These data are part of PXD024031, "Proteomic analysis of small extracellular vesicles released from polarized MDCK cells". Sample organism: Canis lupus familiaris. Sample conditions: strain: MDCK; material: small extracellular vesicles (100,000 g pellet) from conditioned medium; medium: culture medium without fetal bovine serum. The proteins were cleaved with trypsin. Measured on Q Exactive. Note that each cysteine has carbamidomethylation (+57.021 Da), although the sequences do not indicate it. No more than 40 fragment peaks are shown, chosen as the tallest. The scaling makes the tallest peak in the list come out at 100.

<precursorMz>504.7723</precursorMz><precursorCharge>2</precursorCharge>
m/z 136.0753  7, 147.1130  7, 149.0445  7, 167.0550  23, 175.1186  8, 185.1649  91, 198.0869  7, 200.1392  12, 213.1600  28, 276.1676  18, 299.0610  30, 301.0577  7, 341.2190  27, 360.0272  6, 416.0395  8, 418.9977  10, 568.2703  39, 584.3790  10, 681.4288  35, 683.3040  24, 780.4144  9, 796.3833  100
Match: VILDYETR (99%)
Molecular formula: C45H73N11O15
Protein: Purine nucleoside phosphorylase (PNP, A0A8C0MLT7)
Residues: 246-253
Neutral mass: 1007.530 Da
Order not shown by the fragments: V1-I2, Y5-E6
Marked peaks:
Y immonium	136.0753
y1+	175.1186
a2+	185.1649
b2+	213.1600
y2+	276.1676
y4+	568.2703
y5+	683.3040
y6+	796.3833